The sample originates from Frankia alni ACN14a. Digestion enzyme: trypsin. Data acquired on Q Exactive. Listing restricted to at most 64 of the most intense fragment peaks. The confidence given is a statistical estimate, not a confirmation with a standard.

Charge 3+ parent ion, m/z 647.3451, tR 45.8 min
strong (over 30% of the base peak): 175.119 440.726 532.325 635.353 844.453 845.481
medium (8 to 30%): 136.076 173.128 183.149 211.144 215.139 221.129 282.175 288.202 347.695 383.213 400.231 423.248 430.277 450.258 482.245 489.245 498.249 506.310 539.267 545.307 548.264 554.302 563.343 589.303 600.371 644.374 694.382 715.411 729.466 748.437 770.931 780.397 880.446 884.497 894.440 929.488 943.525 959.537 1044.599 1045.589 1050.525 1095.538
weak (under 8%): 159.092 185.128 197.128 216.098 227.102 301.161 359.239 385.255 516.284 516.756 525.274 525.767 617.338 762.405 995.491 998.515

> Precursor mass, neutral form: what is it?
1939.013 Da, which is the difference m/z − 1.00728 multiplied by 3.

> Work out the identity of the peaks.
| m/z | ion |
|---|---|
| 175.119 | y1 |
| 183.149 | internal PL-CO |
| 185.128 | internal AI |
| 211.144 | internal PL |
| 216.098 | internal TN |
| 282.175 | b5^2 |
| 288.202 | y2 |
| 347.695 | b6^2 |
| 359.239 | y3 |
| 383.213 | b7^2 |
| 423.248 | y7^2 |
| 440.726 | b8^2 |
| 450.258 | b4 |
| 482.245 | b9-H2O^2 |
| 506.310 | y4 |
| 539.267 | b10-H2O^2 |
| 563.343 | b5 |
| 617.338 | y5-H2O |
| 635.353 | y5 |
| 694.382 | b6 |
| 748.437 | y6 |
| 845.481 | y7 |
| 880.446 | b8 |
| 959.537 | y8 |
| 1095.538 | b10 |

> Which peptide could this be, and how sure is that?
VRGHLMADTNPLEFAIR
Match confidence: 99%

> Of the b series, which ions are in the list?
b4, b5, b6, b7, b8 and b10.